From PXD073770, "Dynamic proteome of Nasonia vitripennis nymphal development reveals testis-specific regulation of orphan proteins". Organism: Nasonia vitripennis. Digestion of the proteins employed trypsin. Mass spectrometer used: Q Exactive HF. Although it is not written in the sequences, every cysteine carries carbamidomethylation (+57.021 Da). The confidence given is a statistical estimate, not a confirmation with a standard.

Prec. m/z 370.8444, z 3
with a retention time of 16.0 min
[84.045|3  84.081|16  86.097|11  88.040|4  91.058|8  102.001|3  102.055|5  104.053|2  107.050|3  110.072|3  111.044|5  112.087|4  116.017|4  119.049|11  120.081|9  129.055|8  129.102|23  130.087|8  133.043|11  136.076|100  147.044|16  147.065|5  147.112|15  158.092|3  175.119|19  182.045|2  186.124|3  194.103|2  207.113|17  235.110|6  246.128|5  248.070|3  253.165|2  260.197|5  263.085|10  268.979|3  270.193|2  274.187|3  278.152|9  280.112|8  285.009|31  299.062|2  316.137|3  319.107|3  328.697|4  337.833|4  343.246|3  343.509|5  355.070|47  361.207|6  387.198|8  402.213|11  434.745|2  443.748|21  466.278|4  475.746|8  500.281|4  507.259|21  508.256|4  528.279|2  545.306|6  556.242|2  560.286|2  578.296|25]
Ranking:
1. CFM[Oxidation]REPVR	probable, 90%
Cleavages seen: 7 of 7
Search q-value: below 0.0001
Observed mass: 1109.511 Da
Ion assignments:
175.12  y1
274.19  y2
186.12  y3^2
500.28  y4
328.70  y5^2
402.21  y6^2
475.75  y7^2
158.09  y1-NH3
443.75  y7-CH4SO^2
133.04  a1
280.11  a2
84.05  imm E-H2O
102.06  imm E
104.05  imm M
112.09  imm R-NH3
120.08  imm F